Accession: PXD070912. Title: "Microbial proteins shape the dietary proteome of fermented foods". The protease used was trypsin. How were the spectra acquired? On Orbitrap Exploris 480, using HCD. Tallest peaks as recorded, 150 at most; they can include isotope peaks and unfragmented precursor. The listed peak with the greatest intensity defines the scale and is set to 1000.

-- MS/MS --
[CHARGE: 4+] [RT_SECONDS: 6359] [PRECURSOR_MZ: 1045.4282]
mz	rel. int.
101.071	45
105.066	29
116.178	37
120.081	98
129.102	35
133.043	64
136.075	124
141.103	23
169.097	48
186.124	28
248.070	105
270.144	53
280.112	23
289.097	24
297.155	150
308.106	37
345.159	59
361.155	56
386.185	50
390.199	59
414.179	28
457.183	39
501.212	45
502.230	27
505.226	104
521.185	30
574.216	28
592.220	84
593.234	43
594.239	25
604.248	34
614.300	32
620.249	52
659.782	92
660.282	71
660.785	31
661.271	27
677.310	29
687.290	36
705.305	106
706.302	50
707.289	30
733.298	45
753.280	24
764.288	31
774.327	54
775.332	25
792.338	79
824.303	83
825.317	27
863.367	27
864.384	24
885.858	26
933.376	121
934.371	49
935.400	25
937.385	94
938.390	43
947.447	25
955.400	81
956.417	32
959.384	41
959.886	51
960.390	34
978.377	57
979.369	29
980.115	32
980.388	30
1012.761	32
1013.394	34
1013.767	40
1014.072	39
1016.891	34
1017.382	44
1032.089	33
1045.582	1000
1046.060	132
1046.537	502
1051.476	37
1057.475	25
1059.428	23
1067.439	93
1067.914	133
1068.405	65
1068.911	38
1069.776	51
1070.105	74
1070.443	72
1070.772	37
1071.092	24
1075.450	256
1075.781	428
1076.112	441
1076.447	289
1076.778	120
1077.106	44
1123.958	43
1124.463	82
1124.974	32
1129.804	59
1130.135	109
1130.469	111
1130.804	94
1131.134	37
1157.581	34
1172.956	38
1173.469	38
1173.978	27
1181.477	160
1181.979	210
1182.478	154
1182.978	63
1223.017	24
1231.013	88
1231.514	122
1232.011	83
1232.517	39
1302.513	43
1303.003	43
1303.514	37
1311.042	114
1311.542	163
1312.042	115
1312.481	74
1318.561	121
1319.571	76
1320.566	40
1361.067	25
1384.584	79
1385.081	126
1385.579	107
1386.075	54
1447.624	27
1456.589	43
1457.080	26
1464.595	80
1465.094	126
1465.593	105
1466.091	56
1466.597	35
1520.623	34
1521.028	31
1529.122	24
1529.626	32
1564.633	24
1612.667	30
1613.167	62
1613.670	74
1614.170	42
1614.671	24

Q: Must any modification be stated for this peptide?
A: Yes, record carbamidomethylation on C2, carbamidomethylation on C4, carbamidomethylation on C12, carbamidomethylation on C14, carbamidomethylation on C21 and carbamidomethylation on C25.

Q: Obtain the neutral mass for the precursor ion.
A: The neutral mass is 4177.684 Da, from (m/z − 1.00728) × 4.

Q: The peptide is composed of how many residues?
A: Residue count: 34.

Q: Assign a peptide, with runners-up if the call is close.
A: SC(cam)IC(cam)ALSYPAQC(cam)FC(cam)VDITDFC(cam)YEPC(cam)KPSEDDKEN
Conf.: high, 99%

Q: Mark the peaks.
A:
* 390.20 = y(3) +KEN
* 505.23 = y(4) +D
* 620.25 = y(5) +D
* 933.38 = y(8) +PSE
* 1318.56 = y(11) +PC(cam)K
* 659.78 = y(11)(2+)
* 1447.62 = y(12) +E
* 885.86 = y(14)(2+) +C(cam)Y
* 959.38 = y(15)(2+) +F
* 1016.89 = y(16)(2+) +D
* 1067.44 = y(17)(2+) +T
* 1123.96 = y(18)(2+) +I
* 1181.48 = y(19)(2+) +D
* 1231.01 = y(20)(2+) +V
* 1311.04 = y(21)(2+) +C(cam)
* 1384.58 = y(22)(2+) +F
* 1464.60 = y(23)(2+) +C(cam)
* 1612.67 = y(26)(2+) +PAQ
* 1075.45 = y(26)(3+)
* 1129.80 = y(27)(3+) +Y
* 248.07 = b(2) +SC(cam)
* 361.16 = b(3) +I
* 521.19 = b(4) +C(cam)
* 592.22 = b(5) +A
* 705.31 = b(6) +L
* 792.34 = b(7) +S
* 955.40 = b(8) +Y
* 1172.96 = y(19)-NH3(2+)
* 1302.51 = y(21)-NH3(2+)
* 574.22 = b(5)-H2O
* 687.29 = b(6)-H2O
* 774.33 = b(7)-H2O
* 937.39 = b(8)-H2O
* 677.31 = a(6)
* 141.10 = internal PA-CO
* 169.10 = internal PA
* 280.11 = internal C(cam)F-CO
* 289.10 = internal QC(cam)
* 297.16 = internal PAQ
* 308.11 = internal C(cam)F
* 345.16 = internal IC(cam)A
* 386.19 = internal PC(cam)K
* 457.18 = internal PAQC(cam)
* 764.29 = internal PAQC(cam)FC(cam)
* 101.07 = Q immonium
* 120.08 = F immonium
* 133.04 = C(cam) immonium
* 136.08 = Y immonium
* 660.28 = y(11)(2+) 13C
* 660.79 = y(11)(2+) 13C2
* 706.30 = b(6) 13C
* 775.33 = b(7)-H2O 13C
* 934.37 = y(8) 13C
* 938.39 = b(8)-H2O 13C
* 959.89 = y(15)(2+) 13C
* 960.39 = y(15)(2+) 13C2
* 1075.78 = y(26)(3+) 13C
* 1076.11 = y(26)(3+) 13C2
* 1076.45 = y(26)(3+) 13C3
* 1124.46 = y(18)(2+) 13C
* 1124.97 = y(18)(2+) 13C2
* 1130.14 = y(27)(3+) 13C
* 1130.47 = y(27)(3+) 13C2
* 1130.80 = y(27)(3+) 13C3
* 1181.98 = y(19)(2+) 13C
* 1182.48 = y(19)(2+) 13C2
* 1182.98 = y(19)(2+) 13C3
* 1231.51 = y(20)(2+) 13C
* 1232.01 = y(20)(2+) 13C2
* 1232.52 = y(20)(2+) 13C3
* 1303.00 = y(21)-NH3(2+) 13C
* 1303.51 = y(21)-NH3(2+) 13C2
* 1311.54 = y(21)(2+) 13C
* 1312.04 = y(21)(2+) 13C2
* 1319.57 = y(11) 13C
* 1320.57 = y(11) 13C2
* 1385.08 = y(22)(2+) 13C
* 1385.58 = y(22)(2+) 13C2
* 1386.08 = y(22)(2+) 13C3
* 1465.09 = y(23)(2+) 13C
* 1465.59 = y(23)(2+) 13C2
* 1466.09 = y(23)(2+) 13C3
* 1613.17 = y(26)(2+) 13C
* 1613.67 = y(26)(2+) 13C2
* 1614.17 = y(26)(2+) 13C3

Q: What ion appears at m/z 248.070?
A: The ion at m/z 248.070 is b(2), corresponding to the first 2 residues (SC), charge 1+.

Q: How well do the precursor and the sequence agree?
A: +0.4 ppm, based on a calculated m/z of 1045.4277.

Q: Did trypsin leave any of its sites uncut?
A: Missed after K32; count 1.